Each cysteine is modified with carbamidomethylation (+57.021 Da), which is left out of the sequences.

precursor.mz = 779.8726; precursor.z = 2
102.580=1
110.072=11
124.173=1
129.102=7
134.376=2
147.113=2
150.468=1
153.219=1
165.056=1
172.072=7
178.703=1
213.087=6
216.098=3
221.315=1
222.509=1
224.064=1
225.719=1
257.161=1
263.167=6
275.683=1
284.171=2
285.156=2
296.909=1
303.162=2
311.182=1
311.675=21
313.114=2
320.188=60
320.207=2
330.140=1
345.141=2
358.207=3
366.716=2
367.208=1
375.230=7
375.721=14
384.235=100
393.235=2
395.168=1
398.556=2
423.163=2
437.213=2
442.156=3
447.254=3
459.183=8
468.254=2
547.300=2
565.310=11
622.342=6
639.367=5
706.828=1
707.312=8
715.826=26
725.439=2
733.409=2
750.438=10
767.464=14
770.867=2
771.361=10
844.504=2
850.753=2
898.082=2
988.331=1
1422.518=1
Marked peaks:
y1	147.113
y3	358.207
y6	767.464
y6++	384.235
b3	345.141
b4	459.183
b12++	706.828
y1-H2O	129.102
y6-NH3	750.438
y6-NH3++	375.721
b2-H2O	213.087
b4-NH3	442.156
parent-H2O++	770.867
parent-NH3++	771.361
TN internal	216.098
TNN internal	330.140
Candidate peptides:
1. (ac)-STNNMSDPRRPNK	90%
Modified residues: acetylation on the N-terminus; Monoisotopic mass: 1557.7318 Da; Error: -0.7 ppm; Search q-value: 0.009; Protein: PAT complex subunit Asterix (Wdr83os, Q6ZWX0); Organism: Mus musculus; Neutral mass: 1557.731 Da; Order not fixed by the main ion series: S1-N3, M5-D7, P8-R10, P11-N12

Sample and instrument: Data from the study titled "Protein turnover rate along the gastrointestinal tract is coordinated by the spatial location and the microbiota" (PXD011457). Taxon: Mus musculus. Sample conditions: fraction: SAX fraction pH 11. The digestion used trypsin. MS/MS fragmentation: HCD.